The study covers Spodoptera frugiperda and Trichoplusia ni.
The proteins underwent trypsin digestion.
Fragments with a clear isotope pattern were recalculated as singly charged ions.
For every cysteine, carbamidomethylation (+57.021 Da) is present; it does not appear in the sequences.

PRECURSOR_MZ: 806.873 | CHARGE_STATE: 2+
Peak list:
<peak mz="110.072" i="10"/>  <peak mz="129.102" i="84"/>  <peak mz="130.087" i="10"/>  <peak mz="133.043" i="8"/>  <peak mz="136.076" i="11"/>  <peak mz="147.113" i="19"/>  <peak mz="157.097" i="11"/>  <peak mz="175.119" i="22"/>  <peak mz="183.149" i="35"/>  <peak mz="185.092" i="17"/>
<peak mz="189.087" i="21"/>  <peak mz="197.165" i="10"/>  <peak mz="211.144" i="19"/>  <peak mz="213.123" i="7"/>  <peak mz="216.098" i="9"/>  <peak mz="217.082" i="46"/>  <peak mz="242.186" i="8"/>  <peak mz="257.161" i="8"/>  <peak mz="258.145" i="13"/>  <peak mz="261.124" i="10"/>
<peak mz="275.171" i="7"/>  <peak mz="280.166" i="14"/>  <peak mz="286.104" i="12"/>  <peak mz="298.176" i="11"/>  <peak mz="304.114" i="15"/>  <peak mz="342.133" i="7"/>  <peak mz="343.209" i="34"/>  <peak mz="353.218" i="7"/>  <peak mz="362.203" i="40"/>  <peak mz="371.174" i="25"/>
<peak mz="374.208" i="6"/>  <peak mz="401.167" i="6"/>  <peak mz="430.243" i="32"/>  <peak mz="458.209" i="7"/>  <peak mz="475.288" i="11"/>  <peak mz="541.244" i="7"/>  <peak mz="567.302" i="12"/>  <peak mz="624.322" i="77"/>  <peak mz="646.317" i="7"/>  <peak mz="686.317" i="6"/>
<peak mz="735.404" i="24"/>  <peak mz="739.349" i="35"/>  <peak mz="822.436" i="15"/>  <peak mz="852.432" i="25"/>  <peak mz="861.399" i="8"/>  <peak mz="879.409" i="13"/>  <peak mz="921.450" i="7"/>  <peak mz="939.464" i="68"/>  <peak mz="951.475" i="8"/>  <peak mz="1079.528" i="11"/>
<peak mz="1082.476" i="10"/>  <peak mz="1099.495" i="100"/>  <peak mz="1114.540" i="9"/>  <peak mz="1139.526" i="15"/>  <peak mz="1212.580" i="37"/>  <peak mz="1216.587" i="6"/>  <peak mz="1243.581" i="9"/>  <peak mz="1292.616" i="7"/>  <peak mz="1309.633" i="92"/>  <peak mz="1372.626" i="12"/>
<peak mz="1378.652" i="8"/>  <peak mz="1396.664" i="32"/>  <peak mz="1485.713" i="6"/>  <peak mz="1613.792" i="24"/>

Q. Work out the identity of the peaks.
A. y1 +R 175.119, y3 +PA 343.209, y4 +S 430.243, y5 +H 567.302, y6 +G 624.322, y7 +D 739.349, y8 +L 852.432, y9 +S 939.464, y10 +C 1099.495, y11 +L 1212.580, y12 +P 1309.633, y13 +S 1396.664, b2 +SE 217.082, b3 +S 304.114, b4 +P 401.167, y9-H2O 921.450, y10-NH3 1082.476, y10-H2O 2+ 541.244, y12-NH3 1292.616, y12-H2O 2+ 646.317, y13-H2O 1378.652, b3-H2O 286.104, a2 189.087, internal-SP-CO 157.097, internal-PL-CO 183.149, internal-SP 185.092, internal-PL 211.144, internal-SPL-H2O 280.166, internal-SPL 298.176, internal-PLC 371.174, internal-SPLC 458.209, internal-PLCSLD 686.317, imm. H 110.072, imm. C(cam) 133.043

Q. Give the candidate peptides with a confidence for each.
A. SESPLCSLDGHSPAR
Match confidence: 99%